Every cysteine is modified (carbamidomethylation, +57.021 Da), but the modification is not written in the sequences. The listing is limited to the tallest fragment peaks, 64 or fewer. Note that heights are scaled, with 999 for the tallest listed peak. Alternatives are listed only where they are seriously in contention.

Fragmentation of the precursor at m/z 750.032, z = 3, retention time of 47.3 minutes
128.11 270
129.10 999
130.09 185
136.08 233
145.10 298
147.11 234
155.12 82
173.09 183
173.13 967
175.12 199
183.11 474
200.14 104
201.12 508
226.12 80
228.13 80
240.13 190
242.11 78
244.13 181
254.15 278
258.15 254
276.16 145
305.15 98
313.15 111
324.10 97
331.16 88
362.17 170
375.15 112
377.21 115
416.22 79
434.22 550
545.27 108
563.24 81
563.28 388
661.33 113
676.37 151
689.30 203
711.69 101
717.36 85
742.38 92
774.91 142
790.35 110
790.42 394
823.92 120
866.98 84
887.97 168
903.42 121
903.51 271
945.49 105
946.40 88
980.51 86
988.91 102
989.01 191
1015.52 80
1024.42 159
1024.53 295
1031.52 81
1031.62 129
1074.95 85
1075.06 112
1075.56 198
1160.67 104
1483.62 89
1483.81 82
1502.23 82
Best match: VTASDKYCYEKLNIEGTEK
Chance of being right: 90%
Other candidates: none in contention
Calculated monoisotopic mass: 2247.0729 Da
Bonds covered: 5 of 18
From protein: Disintegrin and metalloproteinase domain-containing protein 22 (ADAM22, Q9P0K1)
Residues: 562-580
Protein's organism: Homo sapiens
Fragment ions: 129.10 [y1-H2O], 130.09 [y1-NH3], 136.08 [immonium Y], 147.11 [y1], 173.13 [a2], 183.11 [b2-H2O], 201.12 [b2], 254.15 [b3-H2O], 258.15 [y2-H2O], 276.16 [y2], 313.15 [internal-SDK-H2O], 331.16 [internal-SDK], 375.15 [internal-TASD], 377.21 [y3], 434.22 [y4]

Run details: The sample derives from Homo sapiens. Conditions of this sample: clinical group: histologically normal; time: adult; material: frontal cortex; extract: basic reversed-phase peptide fractionation; method: basic reversed-phase fractionation, LTQ Orbitrap Elite; fraction: 24. Enzymatic digestion was performed using trypsin. Precursors were fragmented using HCD.